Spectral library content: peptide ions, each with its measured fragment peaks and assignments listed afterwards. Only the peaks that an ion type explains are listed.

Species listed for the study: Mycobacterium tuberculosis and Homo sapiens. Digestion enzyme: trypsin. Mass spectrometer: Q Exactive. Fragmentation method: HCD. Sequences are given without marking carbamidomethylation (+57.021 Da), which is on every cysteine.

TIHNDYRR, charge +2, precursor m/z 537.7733
110.071 (100.0) imm(H)
112.087 (15.3) imm(R-NH3)
157.108 (7.2) y1-H2O
175.118 (75.4) y1
187.143 (66.4) a2
252.109 (12.8) int. HN
352.197 (18.7) b3
367.135 (14.8) int. HND
422.195 (48.3) y6-NH3^2
430.708 (63.2) y6^2
477.254 (10.9) y3-NH3
487.251 (9.3) y7^2
494.284 (19.1) y3
528.770 (10.0) p-H2O^2
529.263 (25.5) p-NH3^2
581.262 (10.1) b5
592.282 (7.5) y4-NH3
706.325 (21.7) y5-NH3
723.349 (8.2) y5
843.384 (16.4) y6-NH3
900.429 (8.3) b7
Match confidence: 99%

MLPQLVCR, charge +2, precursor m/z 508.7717
101.071 (2.2) imm(Q)
104.053 (18.7) imm(M)
133.043 (2.5) imm(C(cam))
158.092 (2.2) y1-NH3
175.119 (13.4) y1
198.123 (13.1) int. PQ-CO
217.136 (85.8) a2
226.118 (46.2) int. PQ
245.131 (10.1) b2
318.122 (8.1) y2-NH3
335.148 (8.8) y2
338.182 (1.8) y5^2
339.202 (15.1) int. LPQ
378.196 (22.5) y6-NH3^2
386.709 (65.4) y6^2
417.193 (2.0) y3-NH3
434.217 (23.5) y3
438.270 (4.4) int. PQLV
530.272 (2.0) y4-NH3
547.301 (73.0) y4
658.333 (17.3) y5-NH3
675.359 (50.1) y5
755.387 (5.0) y6-NH3
772.411 (100.0) y6
885.495 (2.2) y7
Match confidence: 99%

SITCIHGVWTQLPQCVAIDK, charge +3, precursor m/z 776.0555
101.071 (28.8) imm(Q)
110.071 (14.5) imm(H)
129.102 (21.5) y1-H2O
130.085 (11.3) y1-NH3
147.112 (18.6) y1
159.091 (44.6) imm(W)
173.128 (100.0) a2
201.122 (34.0) b2
226.117 (35.0) int. PQ
230.112 (18.1) int. TQ
262.138 (24.3) y2
331.142 (12.6) int. CVA
375.222 (8.9) y3
386.147 (23.6) int. PQC
446.260 (18.9) y4
457.227 (9.4) y8-NH3^2
465.737 (49.5) y8^2
485.215 (15.9) int. PQCV
545.330 (8.7) y5
556.252 (24.3) int. PQCVA
669.332 (16.4) int. PQCVAI
705.356 (17.1) y6
769.362 (9.4) b7
868.430 (23.9) b8
930.466 (84.8) y8
1043.551 (8.9) y9
1054.506 (9.0) b9
1137.547 (10.1) b10-H2O
1283.614 (10.1) b11
Match confidence: 99%

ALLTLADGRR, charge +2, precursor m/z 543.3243
157.133 (87.8) a2
175.119 (100.0) y1
185.128 (93.8) b2
187.144 (46.9) int. LT-CO
197.128 (19.3) int. LT-H2O
215.138 (40.0) int. LT
298.211 (27.0) b3
381.249 (32.6) b4-H2O
388.241 (47.3) y3
394.722 (27.1) y7^2
399.259 (31.4) b4
451.263 (39.5) y8^2
485.256 (42.0) y4-H2O
486.245 (16.8) y4-NH3
503.267 (16.8) y4
534.318 (18.0) p-H2O^2
556.294 (26.2) y5-H2O
557.282 (20.7) y5-NH3
770.425 (29.7) y7-H2O
771.414 (27.2) y7-NH3
Match confidence: 99%